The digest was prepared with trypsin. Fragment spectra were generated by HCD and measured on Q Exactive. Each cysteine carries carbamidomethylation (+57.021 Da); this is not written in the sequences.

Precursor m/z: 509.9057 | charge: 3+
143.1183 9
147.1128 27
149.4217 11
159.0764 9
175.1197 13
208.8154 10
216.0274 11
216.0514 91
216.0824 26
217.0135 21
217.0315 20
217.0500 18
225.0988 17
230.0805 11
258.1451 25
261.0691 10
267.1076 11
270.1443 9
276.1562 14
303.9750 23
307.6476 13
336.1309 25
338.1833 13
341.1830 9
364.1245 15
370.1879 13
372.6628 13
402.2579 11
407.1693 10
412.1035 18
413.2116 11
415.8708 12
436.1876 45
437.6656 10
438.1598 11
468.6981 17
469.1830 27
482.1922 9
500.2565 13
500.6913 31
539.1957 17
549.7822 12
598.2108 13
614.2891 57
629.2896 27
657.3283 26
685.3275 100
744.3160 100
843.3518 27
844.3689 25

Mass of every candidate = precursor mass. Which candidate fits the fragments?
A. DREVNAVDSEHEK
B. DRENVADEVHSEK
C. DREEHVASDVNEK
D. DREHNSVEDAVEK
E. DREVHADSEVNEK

Chosen: A (DREVNAVDSEHEK). Number of matched b and y ions: 9 for A, 5 for B, 2 for C, 2 for D and 2 for E.

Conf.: 0.99
Fragment ions: {"147.1128": "y1", "258.1451": "y2-H2O", "276.1562": "y2", "307.6476": "b5^2", "372.6628": "y6^2", "413.2116": "y3", "614.2891": "b5", "629.2896": "y5", "657.3283": "a6", "685.3275": "b6", "744.3160": "y6"}